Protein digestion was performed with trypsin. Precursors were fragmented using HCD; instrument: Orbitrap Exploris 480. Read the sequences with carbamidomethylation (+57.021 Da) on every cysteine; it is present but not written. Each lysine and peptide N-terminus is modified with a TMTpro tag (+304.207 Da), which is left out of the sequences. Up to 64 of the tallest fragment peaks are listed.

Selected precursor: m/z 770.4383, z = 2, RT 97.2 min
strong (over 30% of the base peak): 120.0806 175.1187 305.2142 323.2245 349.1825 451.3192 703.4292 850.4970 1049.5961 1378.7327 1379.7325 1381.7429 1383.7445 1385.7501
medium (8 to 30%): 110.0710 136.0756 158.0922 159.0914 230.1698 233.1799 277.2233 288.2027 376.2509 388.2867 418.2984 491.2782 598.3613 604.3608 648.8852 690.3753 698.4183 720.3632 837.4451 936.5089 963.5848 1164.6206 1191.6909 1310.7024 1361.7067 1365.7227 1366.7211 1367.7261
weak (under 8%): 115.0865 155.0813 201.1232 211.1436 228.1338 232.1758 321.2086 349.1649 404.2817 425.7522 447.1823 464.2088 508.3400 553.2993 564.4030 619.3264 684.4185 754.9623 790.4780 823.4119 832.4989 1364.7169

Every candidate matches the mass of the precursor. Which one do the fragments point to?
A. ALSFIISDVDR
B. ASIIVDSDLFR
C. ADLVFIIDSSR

Option C.

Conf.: 0.99
Interpreted peaks:
imm. F	120.0806
y1-NH3	158.0922
y1	175.1187
intact tag	305.2142
y3	349.1825
b1	376.2509
y4-NH3	447.1823
y4	464.2088
b2	491.2782
b3	604.3608
y6	690.3753
b4	703.4292
y7	837.4451
b5	850.4970
y8	936.5089
b6	963.5848
y9	1049.5961
y10	1164.6206
b8	1191.6909